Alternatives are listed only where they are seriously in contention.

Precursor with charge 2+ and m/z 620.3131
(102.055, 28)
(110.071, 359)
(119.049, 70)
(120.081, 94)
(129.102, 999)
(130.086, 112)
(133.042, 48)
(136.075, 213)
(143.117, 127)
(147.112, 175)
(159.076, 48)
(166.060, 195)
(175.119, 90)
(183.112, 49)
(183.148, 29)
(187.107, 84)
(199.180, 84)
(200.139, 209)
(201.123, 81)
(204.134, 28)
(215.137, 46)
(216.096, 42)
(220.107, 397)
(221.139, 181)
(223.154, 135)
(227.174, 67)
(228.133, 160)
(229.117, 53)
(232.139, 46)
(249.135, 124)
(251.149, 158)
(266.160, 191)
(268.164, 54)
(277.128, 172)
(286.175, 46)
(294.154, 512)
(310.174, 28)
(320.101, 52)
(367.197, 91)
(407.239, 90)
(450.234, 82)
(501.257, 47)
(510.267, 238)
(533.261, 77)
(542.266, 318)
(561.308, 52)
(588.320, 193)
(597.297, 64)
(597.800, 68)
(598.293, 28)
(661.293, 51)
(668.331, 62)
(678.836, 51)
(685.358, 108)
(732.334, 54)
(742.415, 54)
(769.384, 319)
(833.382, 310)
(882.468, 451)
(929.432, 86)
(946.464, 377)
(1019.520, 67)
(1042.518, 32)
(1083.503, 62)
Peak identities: 110.071 is Imm-H; 120.081 is Imm-F; 129.102 is a1; 130.086 is y1-NH3; 136.075 is Imm-Y; 147.112 is y1; 215.137 is LT internal; 223.154 is HL-CO internal; 251.149 is HL internal; 266.160 is a2; 268.164 is LTA-H2O internal; 286.175 is LTA internal; 294.154 is b2; 310.174 is y2; 367.197 is y3; 407.239 is b3; 450.234 is y4-CH4SO; 510.267 is y9-CH4SO++; 533.261 is y9-H2O++; 542.266 is y9++; 561.308 is b5-H2O; 597.297 is y5-CH4SO; 661.293 is y5; 732.334 is y6; 769.384 is y7-CH4SO; 833.382 is y7; 882.468 is y8-CH4SO; 929.432 is y8-NH3; 946.464 is y8; 1019.520 is y9-CH4SO
Call: [Carbamidomethyl]-VHLTAFM[Oxidation]GYK - moderate, 75%; or VH[Carbamidomethyl]LTAFM[Oxidation]GYK - very weak, 10%
Too few site-determining ions to place the modification firmly.
Observed mass: 1238.612 Da

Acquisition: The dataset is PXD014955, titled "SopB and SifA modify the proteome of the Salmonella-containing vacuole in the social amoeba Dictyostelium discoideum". Organisms in this study: Dictyostelium discoideum and Salmonella enterica subsp. enterica serovar Typhimurium str. 14028S. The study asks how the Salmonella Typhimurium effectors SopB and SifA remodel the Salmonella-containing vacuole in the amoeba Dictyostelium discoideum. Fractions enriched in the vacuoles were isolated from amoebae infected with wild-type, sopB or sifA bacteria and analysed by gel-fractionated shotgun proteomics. The sample: fraction: gel slice 6. The digest was prepared with trypsin. The instrument in this experiment was Q Exactive; ions were fragmented by HCD.